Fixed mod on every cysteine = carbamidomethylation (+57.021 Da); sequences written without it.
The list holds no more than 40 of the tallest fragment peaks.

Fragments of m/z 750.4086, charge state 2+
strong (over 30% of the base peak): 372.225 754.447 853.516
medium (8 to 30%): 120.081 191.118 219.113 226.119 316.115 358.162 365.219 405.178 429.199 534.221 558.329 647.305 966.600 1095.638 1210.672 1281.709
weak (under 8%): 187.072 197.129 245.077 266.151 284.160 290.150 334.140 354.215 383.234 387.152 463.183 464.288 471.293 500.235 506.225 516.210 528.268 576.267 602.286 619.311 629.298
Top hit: AFADEIVPVSVPQK [0.99]
PTMs: none
Molecular formula: C69H110N16O21
Theoretical neutral mass: 1498.8031 Da
Share of listed intensity explained: 93%
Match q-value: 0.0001
Source protein: acetyl-CoA C-acetyltransferase (LOC113498020, A0A7E5VZE2)
Protein positions: 224-237
Measured neutral mass: 1498.803 Da
Marked peaks:
* 754.447 = y7
* 372.225 = y3
* 853.516 = y8
* 191.118 = a2
* 219.113 = b2
* 966.600 = y9
* 316.115 = int. ADE
* 534.221 = b5
* 226.119 = int. PQ
* 1210.672 = y11
* 1281.709 = y12
* 120.081 = F immonium
* 558.329 = y5
* 647.305 = b6
* 429.199 = int. ADEI
* 405.178 = b4
* 358.162 = int. DEI
* 1095.638 = y10
* 334.140 = int. FAD
* 463.183 = int. FADE
* 245.077 = int. DE
* 290.150 = b3
* 619.311 = a6
* 284.160 = int. PVS
* 471.293 = y4
* 516.210 = b5-H2O
* 506.225 = a5
* 187.072 = int. AD
* 266.151 = int. PVS-H2O
* 354.215 = y3-H2O
* 197.129 = int. VP
* 629.298 = b6-H2O

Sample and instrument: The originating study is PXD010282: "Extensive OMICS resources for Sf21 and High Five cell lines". Species in the dataset: Spodoptera frugiperda and Trichoplusia ni. Recorded for this sample: strain: High Five; material: cells; extract: tryptic peptides, high pH reversed-phase prefractionated; method: MaxQuant Andromeda peak list, HCD FTMS. Protein digestion was performed with trypsin. Fragment m/z values are singly charged equivalents where a charge could be assigned, and as recorded otherwise.